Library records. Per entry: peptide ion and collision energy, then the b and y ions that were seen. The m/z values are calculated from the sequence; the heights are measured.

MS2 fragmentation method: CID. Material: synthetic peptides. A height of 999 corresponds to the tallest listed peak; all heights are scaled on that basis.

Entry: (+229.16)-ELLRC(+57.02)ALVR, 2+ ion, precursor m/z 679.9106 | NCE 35
229.658 170 y4^2
274.187 20 y2
359.213 220 b1
371.245 10 b4^2
387.271 20 y3
444.266 60 y7^2
451.260 30 b5^2
458.309 90 y4
472.297 130 b2
486.779 80 b6^2
500.808 999 y8^2
543.321 230 b7^2
585.381 130 b3
592.855 480 b8^2
618.339 250 y5
741.482 150 b4
774.440 80 y6
887.524 40 y7
901.513 30 b5
972.550 40 b6
1000.608 170 y8
1085.634 70 b7
1184.702 899 b8

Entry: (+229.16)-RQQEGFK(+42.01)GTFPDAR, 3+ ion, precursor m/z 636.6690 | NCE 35
229.622 20 y4^2
246.156 170 y2
386.271 40 b1
458.236 40 y4
488.264 20 b6^2
573.317 80 b7^2
601.828 40 b8^2
605.304 80 y5
652.351 50 b9^2
706.352 20 y6
725.886 100 b10^2
763.373 70 y7
771.431 10 b4
774.412 20 b11^2
831.925 999 b12^2
867.444 50 b13^2
933.479 10 y8
975.521 30 b6
1137.569 10 y10

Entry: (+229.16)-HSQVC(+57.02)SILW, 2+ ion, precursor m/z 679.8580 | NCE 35
205.097 20 y1
318.181 130 y2
341.198 20 b4^2
367.229 10 b1
421.213 100 b5^2
464.729 150 b6^2
521.271 599 b7^2
577.813 999 b8^2
582.320 50 b3
841.419 40 b5
928.451 30 b6
1041.535 290 b7
1154.619 30 b8

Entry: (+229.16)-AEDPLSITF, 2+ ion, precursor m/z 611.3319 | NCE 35
267.134 471 y2
380.218 38 y3
467.250 38 y4
545.277 38 b3
580.334 75 y5
677.387 19 y6
755.414 94 b5
842.446 113 b6
955.530 999 b7
1056.578 38 b8

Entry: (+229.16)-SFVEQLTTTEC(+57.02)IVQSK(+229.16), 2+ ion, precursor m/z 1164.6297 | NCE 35
376.276 350 y1
463.308 310 y2
464.271 280 b2
563.339 380 b3
591.366 410 y3
647.847 10 y9^2
690.435 350 y4
692.382 649 b4
698.371 20 y10^2
803.519 170 y5
818.943 30 y12^2
820.440 999 b5
883.464 20 y13^2
932.998 70 y14^2
933.524 779 b6
963.549 559 y6
1006.532 80 y15^2
1034.572 549 b7
1092.592 480 y7
1135.620 230 b8
1193.640 490 y8
1236.667 90 b9
1294.687 649 y9
1365.710 240 b10
1395.735 919 y10
1508.819 380 y11
1525.741 180 b11
1636.878 260 y12
1638.825 200 b12
1737.893 220 b13
1765.920 210 y13
1864.989 80 y14
1865.952 190 b14
1952.984 110 b15

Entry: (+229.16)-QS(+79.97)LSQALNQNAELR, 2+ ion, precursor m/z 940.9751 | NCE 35
288.203 210 y2
358.229 320 b1
417.246 50 y3
488.283 100 y4
514.778 10 y9^2
525.227 80 b2
578.807 10 y10^2
602.326 230 y5
638.311 80 b3
725.343 80 b4
730.384 240 y6
844.427 759 y7
853.402 230 b5
924.439 350 b6
957.511 509 y8
1028.548 729 y9
1037.523 350 b7
1151.566 180 b8
1156.607 420 y10
1243.639 999 y11
1279.625 100 b9
1356.723 779 y12
1393.667 110 b10
1464.705 70 b11
1523.721 90 y13
1593.747 180 b12
1706.831 170 b13

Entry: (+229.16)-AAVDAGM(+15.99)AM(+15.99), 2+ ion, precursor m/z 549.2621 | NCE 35
166.053 151 y1
237.090 302 y2
372.244 19 b2
384.126 75 y3
441.147 132 y4
471.313 999 b3
512.184 151 y5
586.340 132 b4
627.211 113 y6
657.377 170 b5
714.398 113 b6
797.317 19 y8
861.434 716 b7
932.471 622 b8

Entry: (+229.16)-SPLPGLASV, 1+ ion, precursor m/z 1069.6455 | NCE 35
317.202 60 b1
414.255 10 b2
527.339 999 b3
543.314 849 y6
624.392 30 b4
656.398 50 y7
681.413 250 b5
753.451 599 y8
794.497 939 b6
865.534 949 b7
952.567 629 b8

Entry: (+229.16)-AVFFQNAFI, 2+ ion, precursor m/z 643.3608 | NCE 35
279.170 368 y2
400.276 53 b2
547.344 105 b3
592.309 53 y5
694.413 105 b4
822.471 158 b5
886.446 53 y7
936.514 53 b6
1007.551 999 b7